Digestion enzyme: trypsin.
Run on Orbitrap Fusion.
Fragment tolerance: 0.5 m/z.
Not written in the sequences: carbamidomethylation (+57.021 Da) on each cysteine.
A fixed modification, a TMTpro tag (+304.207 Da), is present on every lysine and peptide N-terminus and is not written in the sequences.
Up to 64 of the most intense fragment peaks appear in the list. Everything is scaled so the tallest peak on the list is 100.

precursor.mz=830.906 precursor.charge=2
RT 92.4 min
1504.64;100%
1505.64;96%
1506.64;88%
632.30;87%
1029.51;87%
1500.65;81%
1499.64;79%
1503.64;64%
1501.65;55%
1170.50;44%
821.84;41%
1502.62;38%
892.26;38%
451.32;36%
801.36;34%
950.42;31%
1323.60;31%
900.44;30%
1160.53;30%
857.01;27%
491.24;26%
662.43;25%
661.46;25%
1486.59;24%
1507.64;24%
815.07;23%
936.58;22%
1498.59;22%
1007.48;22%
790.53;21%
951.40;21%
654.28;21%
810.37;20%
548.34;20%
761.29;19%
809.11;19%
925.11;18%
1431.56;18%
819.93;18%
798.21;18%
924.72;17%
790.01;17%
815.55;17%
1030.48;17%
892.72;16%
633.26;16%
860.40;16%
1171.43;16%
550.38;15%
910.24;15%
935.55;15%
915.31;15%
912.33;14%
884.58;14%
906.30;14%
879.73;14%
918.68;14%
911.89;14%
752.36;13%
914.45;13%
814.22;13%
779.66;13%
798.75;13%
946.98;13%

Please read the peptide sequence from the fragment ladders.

The precursor's neutral mass is 1659.797 Da, given m/z 830.906 and charge 2+.

From the C-terminus, the y series, with water plus one proton (19.018) as its origin:
y? 632.30: +613.28 = an unresolved gap
y? 761.29: +128.99 = E
y? 860.40: +99.11 = V
y? 1007.48: +147.08 = F
y? 1170.50: +163.02 = Y
Subtract the last y ion from the whole peptide (MH+): 490.30 = maybe W, or A + D, or E + G, or S + V, after taking off the terminal +304.21; order not shown

b fragments, read from the N-terminus, starting with one proton (1.007):
b? 491.24: +490.23 = maybe W, or A + D, or E + G, or S + V, after taking off the terminal +304.21; order not shown
b? 654.28: +163.04 = Y
b? 801.36: +147.08 = F
b? 900.44: +99.08 = V
b? 1029.51: +129.07 = E
b? 1160.53: +131.02 = M
b? 1323.60: +163.07 = Y
b? 1486.59: +162.99 = Y
Gap between the last b ion and the whole peptide (MH+, less water): 156.20 = R

Together the steps give [490.23]YFVEMYYR, with each open stretch written as its mass.

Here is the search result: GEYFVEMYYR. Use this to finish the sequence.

490.23 = (tmtpro)-GE (calculated 490.271)
Whole peptide: calculated 1659.793 Da, measured 1659.797.

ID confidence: 0.99
Matched peaks: 632.30 (y4), 761.29 (y5 +E), 860.40 (y6 +V), 1007.48 (y7 +F), 1170.50 (y8 +Y), 491.24 (b2 +GE), 654.28 (b3 +Y), 801.36 (b4 +F), 900.44 (b5 +V), 1029.51 (b6 +E), 1160.53 (b7 +M), 1323.60 (b8 +Y), 1486.59 (b9 +Y), 821.84 (prec-H2O(2+)), 633.26 (y4 13C), 1030.48 (b6 13C), 1171.43 (y8 13C)